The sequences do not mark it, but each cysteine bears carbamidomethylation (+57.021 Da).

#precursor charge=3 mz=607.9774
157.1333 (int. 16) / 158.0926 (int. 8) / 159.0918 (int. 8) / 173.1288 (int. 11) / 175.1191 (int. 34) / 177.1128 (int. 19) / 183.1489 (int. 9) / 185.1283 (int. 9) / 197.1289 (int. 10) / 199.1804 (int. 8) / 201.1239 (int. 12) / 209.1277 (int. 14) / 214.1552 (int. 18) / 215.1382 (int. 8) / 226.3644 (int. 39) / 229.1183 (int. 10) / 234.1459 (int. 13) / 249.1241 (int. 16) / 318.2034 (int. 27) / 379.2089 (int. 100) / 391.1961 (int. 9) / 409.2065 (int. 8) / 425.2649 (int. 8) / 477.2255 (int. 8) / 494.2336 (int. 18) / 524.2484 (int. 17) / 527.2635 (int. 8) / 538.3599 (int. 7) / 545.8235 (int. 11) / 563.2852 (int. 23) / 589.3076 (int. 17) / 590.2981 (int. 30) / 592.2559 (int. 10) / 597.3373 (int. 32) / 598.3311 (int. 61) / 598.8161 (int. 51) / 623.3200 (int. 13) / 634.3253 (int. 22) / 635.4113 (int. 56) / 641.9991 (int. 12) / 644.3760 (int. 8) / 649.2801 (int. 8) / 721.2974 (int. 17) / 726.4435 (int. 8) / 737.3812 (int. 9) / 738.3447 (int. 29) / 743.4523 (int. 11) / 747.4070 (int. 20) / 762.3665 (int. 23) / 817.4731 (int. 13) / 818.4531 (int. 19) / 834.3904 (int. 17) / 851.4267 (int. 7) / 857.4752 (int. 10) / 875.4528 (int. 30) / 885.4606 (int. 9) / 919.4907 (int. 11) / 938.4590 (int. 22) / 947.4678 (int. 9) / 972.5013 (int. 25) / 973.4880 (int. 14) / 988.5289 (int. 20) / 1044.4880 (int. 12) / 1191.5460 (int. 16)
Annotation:
y2: 234.1459
y4: 477.2255
y5: 592.2559
y6: 721.2974
y7: 834.3904
y8: 947.4678
b5: 649.2801
b6: 762.3665
b7: 875.4528
b8: 988.5289
b12²⁺: 737.3812
Top candidate: KFEEDLLLLEDQN[Deamidated]SK - 75%; or KFEEDLLLLEDQ[Deamidated]NSK - 10%
The site of the modification is ambiguous.
Source protein: Myosin-14 (MYH14, Q7Z406) | Protein positions: 999-1013

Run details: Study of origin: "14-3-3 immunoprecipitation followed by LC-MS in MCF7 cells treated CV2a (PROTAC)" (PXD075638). Species sampled: Homo sapiens. The study tests whether a molecular glue-based PROTAC (CV2a), linking a 14-3-3/ERα stabilizer to a VHL ligand, stabilizes the 14-3-3/ERα complex in cells. MCF7 cells were treated with vehicle (DMSO) or 10 µM CV2a for 6 or 24 h, and endogenous 14-3-3 was immunoprecipitated and its interactors were profiled by label-free LC-MS/MS. Recorded for this sample: strain: MCF7; material: cells; extract: pan-14-3-3 immunoprecipitation. enzyme=trypsin. Spectra were acquired by HCD fragmentation; the instrument was Orbitrap Exploris 480.